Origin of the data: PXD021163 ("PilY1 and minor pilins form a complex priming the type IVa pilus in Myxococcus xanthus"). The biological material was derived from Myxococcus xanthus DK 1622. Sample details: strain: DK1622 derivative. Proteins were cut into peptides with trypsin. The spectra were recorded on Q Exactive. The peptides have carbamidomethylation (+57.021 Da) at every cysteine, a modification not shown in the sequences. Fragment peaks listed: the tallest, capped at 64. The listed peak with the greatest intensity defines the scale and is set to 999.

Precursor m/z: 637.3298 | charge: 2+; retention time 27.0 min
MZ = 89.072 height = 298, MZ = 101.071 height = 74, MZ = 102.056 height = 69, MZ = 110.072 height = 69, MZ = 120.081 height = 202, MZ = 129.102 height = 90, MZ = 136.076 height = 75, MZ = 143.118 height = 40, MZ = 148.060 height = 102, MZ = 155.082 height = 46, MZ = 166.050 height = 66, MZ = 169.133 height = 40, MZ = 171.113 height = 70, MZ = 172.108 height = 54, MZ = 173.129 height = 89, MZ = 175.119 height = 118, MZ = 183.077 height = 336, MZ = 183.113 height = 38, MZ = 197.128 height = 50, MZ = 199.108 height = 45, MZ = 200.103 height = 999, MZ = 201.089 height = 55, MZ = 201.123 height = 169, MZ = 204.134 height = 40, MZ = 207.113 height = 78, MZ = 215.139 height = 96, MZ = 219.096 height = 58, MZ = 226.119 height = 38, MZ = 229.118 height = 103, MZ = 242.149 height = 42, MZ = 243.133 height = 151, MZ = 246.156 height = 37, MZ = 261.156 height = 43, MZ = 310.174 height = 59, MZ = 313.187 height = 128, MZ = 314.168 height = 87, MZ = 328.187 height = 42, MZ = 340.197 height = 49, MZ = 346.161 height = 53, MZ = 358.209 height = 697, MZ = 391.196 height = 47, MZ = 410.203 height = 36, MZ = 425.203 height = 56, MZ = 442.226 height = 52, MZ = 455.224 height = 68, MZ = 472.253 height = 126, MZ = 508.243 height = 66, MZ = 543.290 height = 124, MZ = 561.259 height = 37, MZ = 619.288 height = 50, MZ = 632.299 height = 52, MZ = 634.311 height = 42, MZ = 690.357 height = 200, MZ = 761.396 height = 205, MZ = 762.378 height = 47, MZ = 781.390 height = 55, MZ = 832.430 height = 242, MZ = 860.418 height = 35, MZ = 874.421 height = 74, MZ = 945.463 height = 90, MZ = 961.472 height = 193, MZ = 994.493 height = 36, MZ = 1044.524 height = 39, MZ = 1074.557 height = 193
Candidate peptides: {"AQLEAAFANPGGK": 0.99}
Modifications: none; Precursor mass error: -0.9 ppm; Intensity explained: 64%; Taxon: Myxococcus xanthus; Neutral mass: 1272.645 Da; Order taken from the database: A1-Q2, G12-K13
Fragment ions: 200.10: b2; 358.21: y4; 183.08: b2-NH3; 832.43: y9; 761.40: y8; 120.08: imm. F; 690.36: y7; 961.47: y10; 1074.56: y11; 243.13: internal-LE; 313.19: b3; 472.25: y5; 543.29: y6; 215.14: internal-LE-CO; 129.10: y1-H2O; 101.07: imm. Q; 102.06: imm. E; 455.22: y5-NH3; 425.20: b4-NH3; 172.11: a2; 442.23: b4; 340.20: y4-H2O; 155.08: internal-PG; 261.16: y3; 242.15: internal-QL; 204.13: y2